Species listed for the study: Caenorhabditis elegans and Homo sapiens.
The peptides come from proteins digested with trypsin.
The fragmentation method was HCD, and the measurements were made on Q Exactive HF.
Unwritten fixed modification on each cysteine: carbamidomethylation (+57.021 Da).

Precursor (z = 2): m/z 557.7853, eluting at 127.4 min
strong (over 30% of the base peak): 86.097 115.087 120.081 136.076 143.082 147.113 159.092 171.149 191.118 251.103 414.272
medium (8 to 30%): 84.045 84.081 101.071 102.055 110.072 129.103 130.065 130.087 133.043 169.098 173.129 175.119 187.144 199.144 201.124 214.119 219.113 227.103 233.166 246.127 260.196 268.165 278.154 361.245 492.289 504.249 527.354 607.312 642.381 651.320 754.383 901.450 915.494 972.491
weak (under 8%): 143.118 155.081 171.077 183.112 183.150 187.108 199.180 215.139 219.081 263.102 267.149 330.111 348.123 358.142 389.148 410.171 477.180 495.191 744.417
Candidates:
#1 AAAFFDMTIK (prob. 99%)
Mods: none
Molecular formula: C52H79N11O14S
Monoisotopic mass: 1113.5529 Da
Mass error: +2.9 ppm
From protein: sphinganine-1-phosphate aldolase (spl-3, Q966E7)
Neutral mass: 1113.556 Da
Stretches of unproven order: none
Peak annotations: 147.113 is y1; 260.196 is y2; 361.245 is y3; 492.289 is y4; 607.312 is y5; 754.383 is y6; 901.450 is y7; 972.491 is y8; 143.082 is b2; 214.119 is b3; 129.103 is y1-18; 130.087 is y1-17; 115.087 is a2; 187.144 is int. TI-28; 191.118 is int. AF-28; 215.139 is int. TI; 219.113 is int. AF; 263.102 is int. FD; 330.111 is int. DMT-18; 348.123 is int. DMT; 410.171 is int. FFD; 495.191 is int. FDMT; 84.081 is immonium K-17; 86.097 is immonium L/I; 120.081 is immonium F